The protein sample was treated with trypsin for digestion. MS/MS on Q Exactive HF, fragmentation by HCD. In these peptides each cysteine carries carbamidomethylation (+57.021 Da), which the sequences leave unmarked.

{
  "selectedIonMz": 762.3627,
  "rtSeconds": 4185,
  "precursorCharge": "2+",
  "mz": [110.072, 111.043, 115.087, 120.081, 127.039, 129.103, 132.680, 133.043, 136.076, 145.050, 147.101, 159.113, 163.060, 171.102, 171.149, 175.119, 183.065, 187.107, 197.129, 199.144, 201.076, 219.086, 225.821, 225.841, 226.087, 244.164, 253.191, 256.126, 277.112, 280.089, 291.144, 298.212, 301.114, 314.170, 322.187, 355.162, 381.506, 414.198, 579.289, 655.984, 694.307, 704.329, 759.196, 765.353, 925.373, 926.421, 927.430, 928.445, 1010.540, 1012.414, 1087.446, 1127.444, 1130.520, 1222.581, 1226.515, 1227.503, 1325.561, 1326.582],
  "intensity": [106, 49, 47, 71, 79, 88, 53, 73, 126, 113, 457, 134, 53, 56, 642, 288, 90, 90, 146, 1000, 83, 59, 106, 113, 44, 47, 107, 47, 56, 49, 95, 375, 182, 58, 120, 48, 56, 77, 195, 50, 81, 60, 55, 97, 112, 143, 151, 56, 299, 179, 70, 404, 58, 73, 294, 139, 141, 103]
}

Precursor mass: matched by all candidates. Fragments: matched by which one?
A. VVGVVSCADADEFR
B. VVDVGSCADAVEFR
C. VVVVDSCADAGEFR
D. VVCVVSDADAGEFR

The peptide is VVVVDSCADAGEFR (C). Totals of matched b and y ions: 4 for A, 5 for B, 11 for C and 7 for D.

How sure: firm
Peak assignments:
175.119  y1
322.187  y2
579.289  y5
694.307  y6
765.353  y7
925.373  y8
1012.414  y9
1127.444  y10
1226.515  y11
199.144  b2
298.212  b3
927.430  b9-H2O
171.149  a2
314.170  VVD internal
120.081  F immonium
133.043  C(cam) immonium